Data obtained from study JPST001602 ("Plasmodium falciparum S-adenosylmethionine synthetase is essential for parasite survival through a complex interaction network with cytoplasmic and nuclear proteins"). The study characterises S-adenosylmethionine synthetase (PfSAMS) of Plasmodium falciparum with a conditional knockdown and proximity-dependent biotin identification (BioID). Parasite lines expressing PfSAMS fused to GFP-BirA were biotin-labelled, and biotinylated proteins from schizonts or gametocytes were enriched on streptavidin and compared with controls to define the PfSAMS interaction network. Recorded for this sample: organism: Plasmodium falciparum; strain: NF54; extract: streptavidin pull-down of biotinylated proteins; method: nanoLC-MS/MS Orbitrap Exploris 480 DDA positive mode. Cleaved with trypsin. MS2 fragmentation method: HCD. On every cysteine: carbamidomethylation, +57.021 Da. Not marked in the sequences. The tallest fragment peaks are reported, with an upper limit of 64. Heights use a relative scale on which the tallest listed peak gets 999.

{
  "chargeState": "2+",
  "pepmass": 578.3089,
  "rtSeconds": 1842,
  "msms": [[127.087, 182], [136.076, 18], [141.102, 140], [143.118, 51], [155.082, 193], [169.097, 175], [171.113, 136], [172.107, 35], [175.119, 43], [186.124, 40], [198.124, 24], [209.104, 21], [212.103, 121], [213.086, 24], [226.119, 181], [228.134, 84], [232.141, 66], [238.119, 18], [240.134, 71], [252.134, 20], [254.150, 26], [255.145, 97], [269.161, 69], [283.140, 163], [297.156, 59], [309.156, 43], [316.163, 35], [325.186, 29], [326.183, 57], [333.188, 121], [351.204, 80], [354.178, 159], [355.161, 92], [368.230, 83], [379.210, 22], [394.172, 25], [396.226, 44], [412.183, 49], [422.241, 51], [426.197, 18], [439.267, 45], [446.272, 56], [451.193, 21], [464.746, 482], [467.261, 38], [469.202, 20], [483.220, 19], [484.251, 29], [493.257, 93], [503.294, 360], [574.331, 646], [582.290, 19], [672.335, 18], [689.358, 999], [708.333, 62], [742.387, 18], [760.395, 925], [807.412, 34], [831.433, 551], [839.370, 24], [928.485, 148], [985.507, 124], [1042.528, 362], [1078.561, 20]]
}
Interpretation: LGGPAADAGLTGR (99%)
Modified residues: none
Calculated mass: 1154.6044 Da
Precursor error: -1.0 ppm
Matched intensity: 87%
Cleavage: one end was not made by the enzyme
Residues whose order the peaks leave open: none
Fragment annotation: 689.358 (y7); 760.395 (y8); 574.331 (y6); 831.433 (y9); 464.746 (y10^2); 1042.528 (y12); 503.294 (y5); 155.082 (internal-GP); 127.087 (internal-GP-CO); 226.119 (internal-GPA); 169.097 (internal-PA); 283.140 (internal-GGPA); 928.485 (y10); 141.102 (internal-PA-CO); 171.113 (b2); 985.507 (y11); 333.188 (y3); 212.103 (internal-GGP); 493.257 (y11^2); 355.161 (internal-PAAD); 228.134 (b3); 368.230 (a5); 240.134 (internal-PAA); 232.141 (y2); 297.156 (internal-GPAA); 446.272 (y4); 143.118 (a2); 439.267 (a6); 396.226 (b5); 175.119 (y1); 467.261 (b6); 316.163 (y3-NH3); 325.186 (b4); 484.251 (y11-H2O^2); 582.290 (b7); 483.220 (internal-PAADAG); 426.197 (internal-PAADA); 672.335 (y7-NH3); 742.387 (y8-H2O)